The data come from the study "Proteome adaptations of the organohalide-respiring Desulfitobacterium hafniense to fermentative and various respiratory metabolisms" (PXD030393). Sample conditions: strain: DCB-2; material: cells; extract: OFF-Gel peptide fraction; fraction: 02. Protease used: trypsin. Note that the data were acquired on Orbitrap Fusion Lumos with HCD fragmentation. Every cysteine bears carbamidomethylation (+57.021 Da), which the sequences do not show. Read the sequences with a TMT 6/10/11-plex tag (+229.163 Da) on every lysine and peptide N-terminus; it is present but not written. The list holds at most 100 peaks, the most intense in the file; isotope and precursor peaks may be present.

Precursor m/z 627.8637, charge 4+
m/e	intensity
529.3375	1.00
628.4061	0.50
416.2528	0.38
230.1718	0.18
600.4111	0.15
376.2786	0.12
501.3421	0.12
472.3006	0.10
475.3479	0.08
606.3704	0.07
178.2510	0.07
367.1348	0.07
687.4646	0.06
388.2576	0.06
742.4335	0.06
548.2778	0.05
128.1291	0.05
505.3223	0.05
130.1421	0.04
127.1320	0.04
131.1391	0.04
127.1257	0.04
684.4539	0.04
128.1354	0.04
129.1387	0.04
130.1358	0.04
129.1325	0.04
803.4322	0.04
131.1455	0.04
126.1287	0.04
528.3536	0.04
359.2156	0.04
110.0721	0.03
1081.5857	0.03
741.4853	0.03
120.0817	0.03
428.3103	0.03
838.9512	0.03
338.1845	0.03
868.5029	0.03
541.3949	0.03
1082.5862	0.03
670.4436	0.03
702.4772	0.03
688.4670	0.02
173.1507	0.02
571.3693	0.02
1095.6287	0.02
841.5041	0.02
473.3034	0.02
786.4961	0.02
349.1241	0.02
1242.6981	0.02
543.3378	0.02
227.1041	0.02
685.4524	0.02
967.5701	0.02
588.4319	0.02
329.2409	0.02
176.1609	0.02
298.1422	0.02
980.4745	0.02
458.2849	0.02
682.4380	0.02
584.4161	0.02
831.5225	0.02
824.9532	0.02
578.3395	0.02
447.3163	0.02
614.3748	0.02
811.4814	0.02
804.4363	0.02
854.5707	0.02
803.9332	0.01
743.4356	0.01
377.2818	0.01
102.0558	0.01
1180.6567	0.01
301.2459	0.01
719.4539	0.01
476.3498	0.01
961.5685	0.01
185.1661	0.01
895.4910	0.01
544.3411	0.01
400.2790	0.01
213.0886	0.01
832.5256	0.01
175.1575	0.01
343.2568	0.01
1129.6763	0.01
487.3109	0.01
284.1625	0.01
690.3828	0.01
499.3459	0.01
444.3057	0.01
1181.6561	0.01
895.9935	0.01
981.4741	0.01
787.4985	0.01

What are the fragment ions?
y1+ +K: 376.2786
y2+ +E: 505.3223
y3+ +T: 606.3704
y4+ +L: 719.4539
y8+: 1129.6763
b1+ +E: 359.2156
b2+ +L: 472.3006
b4+ +PL: 682.4380
b5+ +E: 811.4814
b6+ +G: 868.5029
b7+ +V: 967.5701
b8+ +Q: 1095.6287
b9+ +F: 1242.6981
b10++ +H: 690.3828
b12++ +PE: 803.4322
b13++ +A: 838.9512
b14++ +I: 895.4910
y2-H2O+: 487.3109
a2+: 444.3057
imm(E): 102.0558
imm(H): 110.0721
imm(F): 120.0817
tag ion: 230.1718
reporter ion: 126.1287
reporter ion: 127.1257
reporter ion: 127.1320
reporter ion: 128.1291
reporter ion: 128.1354
reporter ion: 129.1325
reporter ion: 129.1387
reporter ion: 130.1358
reporter ion: 130.1421
reporter ion: 131.1391
reporter ion: 131.1455
y1+ isotope: 377.2818
b2+ isotope: 473.3034
b12++ isotope: 803.9332
b12++ 2nd isotope: 804.4363
b14++ isotope: 895.9935

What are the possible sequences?
1) ELPLEGVQFHPEAILTEK | secure